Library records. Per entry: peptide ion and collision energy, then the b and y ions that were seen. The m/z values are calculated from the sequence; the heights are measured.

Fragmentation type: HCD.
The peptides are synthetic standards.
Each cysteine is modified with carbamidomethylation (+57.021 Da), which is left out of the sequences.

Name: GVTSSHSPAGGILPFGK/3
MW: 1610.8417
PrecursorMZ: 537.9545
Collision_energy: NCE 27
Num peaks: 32
147.1128 8 y1
157.0972 21 b2
204.1343 6 y2
224.6314 2 y4 2+
258.1448 5 b3
281.1734 5 y5 2+
351.2027 3 y3
412.6985 2 b9 2+
430.2554 2 y9 2+
432.2089 1 b5
448.2554 52 y4
469.7200 4 b11 2+
478.7818 7 y10 2+
522.2979 2 y11 2+
526.2620 11 b12 2+
561.3395 30 y5
590.8273 5 y12 2+
631.3304 4 b14 2+
634.3433 8 y13 2+
656.2998 4 b7
674.4236 3 y6
677.8593 20 y14 2+
728.3832 100 y15 2+
731.4450 5 y7
733.3754 3 b16 2+
788.4665 15 y8
824.3897 5 b9
881.4112 3 b10
938.4326 10 b11
956.5564 9 y10
1043.5884 4 y11
1051.5167 5 b12

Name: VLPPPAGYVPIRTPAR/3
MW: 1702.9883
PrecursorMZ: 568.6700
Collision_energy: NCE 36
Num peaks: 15
175.1190 7 y1
213.1598 4 b2
310.2125 1 b3
343.2088 1 y3
405.7509 2 y7 2+
444.2565 2 y4
455.2851 1 y8 2+
536.8167 1 y9 2+
565.3275 14 y10 2+
600.8460 24 y11 2+
649.3724 100 y12 2+
697.8988 48 y13 2+
746.4252 21 y14 2+
810.4944 2 y7
1297.7375 1 y12

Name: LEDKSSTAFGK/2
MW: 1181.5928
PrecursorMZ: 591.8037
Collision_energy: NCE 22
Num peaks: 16
147.1128 23 y1
204.1343 17 y2
243.1339 27 b2
351.2027 8 y3
358.1609 25 b3
413.2269 8 y8 2+
470.7404 100 y9 2+
535.2617 28 y10 2+
573.2878 19 b5
610.3195 7 y6
697.3515 49 y7
825.4465 18 y8
832.4047 9 b8
940.4734 59 y9
979.4731 9 b9
1036.4945 7 b10

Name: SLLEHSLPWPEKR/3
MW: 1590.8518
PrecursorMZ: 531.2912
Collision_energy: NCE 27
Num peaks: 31
152.1106 1 y2 2+
175.1190 4 y1
201.1234 22 b2
265.1583 30 y4 2+
303.2139 11 y2
314.2074 5 b3
334.1741 1 b6 2+
390.7162 1 b7 2+
406.7243 21 y6 2+
432.2565 5 y3
439.2425 14 b8 2+
443.2500 1 b4
463.2664 1 y7 2+
506.7823 4 y8 2+
529.3093 100 y4
532.2822 28 b9 2+
575.3118 19 y9 2+
580.3090 8 b5
580.8086 1 b10 2+
639.8331 15 y10 2+
645.3299 1 b11 2+
667.3409 7 b6
696.3751 51 y11 2+
715.3886 8 y5
752.9172 1 y12 2+
780.4250 26 b7
812.4413 21 y6
877.4778 6 b8
925.5254 2 y7
1012.5574 3 y8
1063.5571 6 b9

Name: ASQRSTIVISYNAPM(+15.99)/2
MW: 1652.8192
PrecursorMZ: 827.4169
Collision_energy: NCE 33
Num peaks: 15
166.0532 21 y1
263.1060 100 y2
334.1431 9 y3
448.1860 1 y4
522.2958 1 b10 2+
530.2681 1 b5
631.3158 2 b6
696.3675 2 b13 2+
744.3999 6 b7
843.4683 11 b8
956.5524 9 b9
1043.5844 5 b10
1206.6477 3 b11
1320.6907 9 b12
1391.7278 17 b13

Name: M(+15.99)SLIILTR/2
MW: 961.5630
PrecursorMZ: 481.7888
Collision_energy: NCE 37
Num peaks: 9
175.1190 33 y1
235.0747 34 b2
276.1666 11 y2
348.1588 33 b3
389.2507 30 y3
502.3347 68 y4
615.4188 100 y5
728.5029 22 y6
815.5349 17 y7

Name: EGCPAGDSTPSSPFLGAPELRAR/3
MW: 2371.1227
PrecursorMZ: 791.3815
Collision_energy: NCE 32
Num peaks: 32
175.1190 7 y1
187.0713 2 b2
246.1561 2 y2
258.1743 2 y4 2+
347.1020 34 b3
371.2219 4 y6 2+
402.2572 1 y3
406.7405 1 y7 2+
435.2512 6 y8 2+
444.1548 1 b4
491.7932 2 y9 2+
515.1918 2 b5
515.3412 7 y4
565.3275 1 y10 2+
572.2133 1 b6
613.8538 11 y11 2+
657.3699 4 y12 2+
687.2403 1 b7
700.8859 5 y13 2+
741.4366 7 y6
749.4122 79 y14 2+
799.9361 17 y15 2+
812.4737 1 y7
843.4521 67 y16 2+
869.4952 4 y8
900.9656 19 y17 2+
929.4763 71 y18 2+
964.9949 30 y19 2+
982.5792 1 y9
1013.5212 100 y20 2+
1226.7004 3 y11
1497.8173 2 y14

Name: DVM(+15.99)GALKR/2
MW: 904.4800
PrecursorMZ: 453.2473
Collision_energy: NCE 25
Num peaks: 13
175.1190 26 y1
215.1026 43 b2
303.2139 8 y2
346.1996 100 y6 2+
362.1380 16 b3
395.7338 52 y7 2+
416.2980 11 y3
419.1595 4 b4
487.3351 8 y4
490.1966 5 b5
544.3566 85 y5
603.2807 4 b6
691.3920 73 y6

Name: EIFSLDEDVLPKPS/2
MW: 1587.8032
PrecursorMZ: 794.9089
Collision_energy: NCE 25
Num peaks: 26
203.1026 40 y2
243.1339 32 b2
331.1976 10 y3
390.2024 9 b3
428.2504 100 y4
477.2344 9 b4
541.3344 43 y5
556.7953 1 y10 2+
590.3184 4 b5
600.3113 1 y11 2+
640.4028 7 y6
673.8455 13 y12 2+
705.3454 4 b6
730.3876 1 y13 2+
755.4298 11 y7
834.3880 3 b7
884.4724 12 y8
949.4149 8 b8
999.4993 46 y9
1048.4833 15 b9
1112.5834 18 y10
1161.5674 9 b10
1199.6154 31 y11
1258.6201 1 b11
1346.6838 25 y12
1386.7151 1 b12

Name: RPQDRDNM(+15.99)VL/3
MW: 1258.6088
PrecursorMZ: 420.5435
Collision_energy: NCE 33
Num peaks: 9
132.1019 11 y1
231.1703 2 y2
254.1611 4 b2
327.1775 1 b5 2+
384.6910 16 b6 2+
441.7125 100 b7 2+
497.2467 4 b4
515.2302 33 b8 2+
564.7643 2 b9 2+

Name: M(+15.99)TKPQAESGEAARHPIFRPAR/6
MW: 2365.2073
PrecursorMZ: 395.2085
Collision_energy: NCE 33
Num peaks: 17
172.1080 3 y3 2+
175.1190 24 y1
286.1766 47 y7 3+
323.6928 45 y5 2+
343.2088 14 y3
380.2348 59 y6 2+
407.5756 7 y10 3+
428.7612 54 y7 2+
431.2547 60 y11 3+
474.2689 27 y12 3+
493.2760 66 y13 3+
497.2907 14 y8 2+
522.2867 100 y14 3+
565.3009 26 y15 3+
588.9799 18 y16 3+
631.6661 8 y17 3+
646.3784 3 y5

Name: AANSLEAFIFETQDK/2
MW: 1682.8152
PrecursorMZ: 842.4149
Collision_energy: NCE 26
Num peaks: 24
143.0815 8 b2
147.1128 3 y1
257.1244 12 b3
262.1397 6 y2
344.1565 20 b4
390.1983 8 y3
457.2405 14 b5
491.2460 27 y4
586.2831 10 b6
620.2886 20 y5
657.3203 10 b7
767.3570 58 y6
771.3777 2 y13 2+
804.3887 9 b8
880.4411 42 y7
917.4727 7 b9
1027.5095 58 y8
1064.5411 2 b10
1098.5466 69 y9
1193.5837 1 b11
1227.5892 100 y10
1340.6732 23 y11
1427.7053 14 y12
1541.7482 2 y13

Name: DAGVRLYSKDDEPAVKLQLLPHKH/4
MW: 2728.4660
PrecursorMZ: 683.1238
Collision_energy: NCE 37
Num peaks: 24
156.0768 100 y1
187.0713 6 b2
244.0928 4 b3
284.1717 7 y2
421.2306 3 y3
495.7720 3 b9 2+
499.2623 3 b5
518.2834 18 y4
553.2855 7 b10 2+
610.7990 6 b11 2+
612.3464 4 b6
631.3674 4 y5
675.3203 3 b12 2+
690.9274 3 y12 2+
744.4515 3 y6
759.3652 4 b14 2+
770.4215 3 b21 3+
775.4097 9 b7
808.8994 5 b15 2+
862.4418 11 b8
985.5942 3 y8
990.5367 4 b9
1105.5636 3 b10
1106.6023 4 b20 2+